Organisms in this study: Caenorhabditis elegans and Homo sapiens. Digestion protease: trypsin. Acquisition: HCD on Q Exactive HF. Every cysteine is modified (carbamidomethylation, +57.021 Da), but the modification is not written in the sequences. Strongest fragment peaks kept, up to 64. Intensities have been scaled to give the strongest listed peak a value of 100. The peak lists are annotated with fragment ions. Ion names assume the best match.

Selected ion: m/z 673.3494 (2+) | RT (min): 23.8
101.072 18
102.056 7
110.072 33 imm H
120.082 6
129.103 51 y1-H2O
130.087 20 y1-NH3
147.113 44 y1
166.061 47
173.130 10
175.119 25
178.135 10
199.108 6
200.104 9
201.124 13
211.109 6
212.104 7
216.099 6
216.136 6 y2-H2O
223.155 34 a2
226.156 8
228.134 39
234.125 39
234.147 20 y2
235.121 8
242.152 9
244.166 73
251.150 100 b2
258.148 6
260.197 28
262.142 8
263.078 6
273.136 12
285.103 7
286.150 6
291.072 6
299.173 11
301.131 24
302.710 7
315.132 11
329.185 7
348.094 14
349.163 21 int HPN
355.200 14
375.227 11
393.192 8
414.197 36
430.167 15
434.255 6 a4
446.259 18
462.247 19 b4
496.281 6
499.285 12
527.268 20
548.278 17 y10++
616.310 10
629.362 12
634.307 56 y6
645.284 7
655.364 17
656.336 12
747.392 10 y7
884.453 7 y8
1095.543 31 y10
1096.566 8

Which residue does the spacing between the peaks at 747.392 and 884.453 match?
Subtraction gives 137.061, which matches the residue mass of histidine (H) (137.059).

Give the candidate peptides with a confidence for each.
LHPNHLPTSDSK (prob. 0.99)

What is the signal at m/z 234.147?
m/z 234.147 is assigned as y2, that is, the last 2 residues (SK), charge 1+.

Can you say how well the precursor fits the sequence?
The calculated m/z equals 673.3466; accordingly, the error equals +4.2 ppm.

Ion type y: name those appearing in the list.
y1, y2, y6, y7, y8 and y10.

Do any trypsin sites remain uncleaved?
Zero.